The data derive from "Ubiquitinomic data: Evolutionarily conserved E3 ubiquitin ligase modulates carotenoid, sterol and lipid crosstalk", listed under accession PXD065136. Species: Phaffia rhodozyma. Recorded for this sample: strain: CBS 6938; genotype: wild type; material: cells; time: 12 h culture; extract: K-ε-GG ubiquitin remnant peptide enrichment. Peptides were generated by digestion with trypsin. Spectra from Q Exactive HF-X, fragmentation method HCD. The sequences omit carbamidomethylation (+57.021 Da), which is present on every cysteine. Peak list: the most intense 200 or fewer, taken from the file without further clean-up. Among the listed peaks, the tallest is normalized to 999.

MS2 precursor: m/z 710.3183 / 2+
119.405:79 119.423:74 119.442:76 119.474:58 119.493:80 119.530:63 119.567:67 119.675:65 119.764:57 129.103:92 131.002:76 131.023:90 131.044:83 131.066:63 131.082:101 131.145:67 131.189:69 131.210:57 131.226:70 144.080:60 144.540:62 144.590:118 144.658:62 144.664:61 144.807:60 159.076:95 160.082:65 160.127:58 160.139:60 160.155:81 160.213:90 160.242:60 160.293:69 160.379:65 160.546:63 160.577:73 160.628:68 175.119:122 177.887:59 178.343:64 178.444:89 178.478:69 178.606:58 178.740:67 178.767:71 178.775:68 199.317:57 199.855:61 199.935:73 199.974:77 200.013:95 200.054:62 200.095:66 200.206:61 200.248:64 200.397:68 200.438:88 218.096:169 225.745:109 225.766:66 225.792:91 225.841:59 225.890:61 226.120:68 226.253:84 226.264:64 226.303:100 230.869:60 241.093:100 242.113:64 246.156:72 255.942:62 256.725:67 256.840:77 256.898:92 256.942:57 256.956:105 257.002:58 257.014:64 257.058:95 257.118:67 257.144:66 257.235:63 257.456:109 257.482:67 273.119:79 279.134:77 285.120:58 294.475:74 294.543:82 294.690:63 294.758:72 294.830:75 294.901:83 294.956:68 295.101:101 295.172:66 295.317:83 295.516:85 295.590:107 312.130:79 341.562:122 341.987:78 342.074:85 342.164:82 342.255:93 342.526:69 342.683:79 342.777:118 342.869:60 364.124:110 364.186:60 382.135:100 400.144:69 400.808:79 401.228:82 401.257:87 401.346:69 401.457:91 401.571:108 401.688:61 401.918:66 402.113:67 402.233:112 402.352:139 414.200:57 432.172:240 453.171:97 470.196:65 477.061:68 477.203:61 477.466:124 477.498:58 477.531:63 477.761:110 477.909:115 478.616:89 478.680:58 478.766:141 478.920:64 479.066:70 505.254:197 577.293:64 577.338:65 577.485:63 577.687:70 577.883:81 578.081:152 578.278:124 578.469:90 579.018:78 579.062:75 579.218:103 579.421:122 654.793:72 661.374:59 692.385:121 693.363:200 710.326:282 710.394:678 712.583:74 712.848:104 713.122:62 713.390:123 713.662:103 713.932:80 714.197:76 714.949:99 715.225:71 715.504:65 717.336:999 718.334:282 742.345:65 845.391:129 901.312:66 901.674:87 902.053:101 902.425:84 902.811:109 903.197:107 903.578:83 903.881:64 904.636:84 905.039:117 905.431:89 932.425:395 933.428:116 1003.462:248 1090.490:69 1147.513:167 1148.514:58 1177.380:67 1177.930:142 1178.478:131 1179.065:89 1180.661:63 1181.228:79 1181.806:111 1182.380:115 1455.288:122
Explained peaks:
m/z 175.12: y1
m/z 246.16: y2
m/z 505.25: y4
m/z 717.34: y6
m/z 845.39: y7
m/z 932.43: y8
m/z 1003.46: y9
m/z 1090.49: y10
m/z 1147.51: y11
m/z 159.08: b2
m/z 273.12: b3
m/z 312.13: b4-H2O
m/z 400.14: b5-NH3
m/z 470.20: b6-H2O
m/z 131.08: a2
m/z 718.33: y6 isotope
m/z 933.43: y8 isotope
m/z 1148.51: y11 isotope
Possible peptides:
#1 SANGSASQPDMQAR 0.99
Modified residues: none
Calculated monoisotopic mass: 1418.6208 Da
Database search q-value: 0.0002
From protein: Mitochondrial import inner membrane translocase subunit (A0A0F7SKJ5)
Neutral mass: 1418.622 Da
Order taken from the database: S1-A2, P9-D10, M11-Q12